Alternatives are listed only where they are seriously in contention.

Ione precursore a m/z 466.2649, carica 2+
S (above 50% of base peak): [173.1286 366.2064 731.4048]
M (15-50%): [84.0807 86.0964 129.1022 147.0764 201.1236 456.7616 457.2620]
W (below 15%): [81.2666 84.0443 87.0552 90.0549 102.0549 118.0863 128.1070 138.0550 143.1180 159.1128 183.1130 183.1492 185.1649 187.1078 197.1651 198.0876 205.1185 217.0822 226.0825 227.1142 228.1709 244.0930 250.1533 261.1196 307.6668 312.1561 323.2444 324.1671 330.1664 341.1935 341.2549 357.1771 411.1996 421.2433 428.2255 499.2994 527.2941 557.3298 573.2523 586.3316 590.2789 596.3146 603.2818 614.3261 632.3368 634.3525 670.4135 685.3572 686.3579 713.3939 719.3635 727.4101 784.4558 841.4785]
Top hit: SLPSRSVSV 95%
Modified residues: none; Monoisotopic mass: 930.5134 Da; Error: +1.9 ppm; Intensity explained: 61%; Bond coverage: 4 of 8; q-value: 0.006; Precursor neutral mass: 930.515 Da
Interpreted peaks: 118.0863 y1, 205.1185 y2, 634.3525 y6, 731.4048 y7, 366.2064 y7²⁺, 201.1236 b2, 727.4101 b7, 187.1078 y2-H2O, 713.3939 y7-H2O, 183.1130 b2-H2O, 173.1286 a2, 457.2620 prec-H2O²⁺, 341.1935 int(PSR), 428.2255 int(PSRS), 527.2941 int(PSRSV), 614.3261 int(PSRSVS), 86.0964 imm(L/I)

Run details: Origin (species): Homo sapiens. Protease treatment was omitted before the peptides were measured. The fragmentation method was HCD, and the measurements were made on Orbitrap Fusion.